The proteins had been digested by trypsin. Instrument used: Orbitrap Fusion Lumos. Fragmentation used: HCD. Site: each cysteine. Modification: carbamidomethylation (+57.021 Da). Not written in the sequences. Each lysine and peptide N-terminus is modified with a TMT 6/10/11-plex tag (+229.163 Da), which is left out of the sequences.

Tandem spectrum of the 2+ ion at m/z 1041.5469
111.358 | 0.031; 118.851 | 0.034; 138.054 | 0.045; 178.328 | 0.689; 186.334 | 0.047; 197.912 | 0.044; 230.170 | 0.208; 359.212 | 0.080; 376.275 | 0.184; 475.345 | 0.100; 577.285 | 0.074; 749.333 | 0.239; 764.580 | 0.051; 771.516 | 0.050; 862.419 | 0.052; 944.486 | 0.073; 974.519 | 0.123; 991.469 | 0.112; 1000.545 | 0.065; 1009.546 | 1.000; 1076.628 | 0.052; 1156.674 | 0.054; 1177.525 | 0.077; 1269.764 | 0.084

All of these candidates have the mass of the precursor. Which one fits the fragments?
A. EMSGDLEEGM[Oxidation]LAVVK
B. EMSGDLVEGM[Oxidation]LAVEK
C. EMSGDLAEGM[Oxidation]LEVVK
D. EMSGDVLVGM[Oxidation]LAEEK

A = EMSGDLEEGM[Oxidation]LAVVK.

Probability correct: 99%
Fragment assignments:
230.170	tag ion
359.212	b1
376.275	y1
475.345	y2
577.285	b3
749.333	b5
862.419	b6
991.469	b7
1009.546	p-CH4SO 2+
1156.674	y9-CH4SO
1177.525	b9
1269.764	y10-CH4SO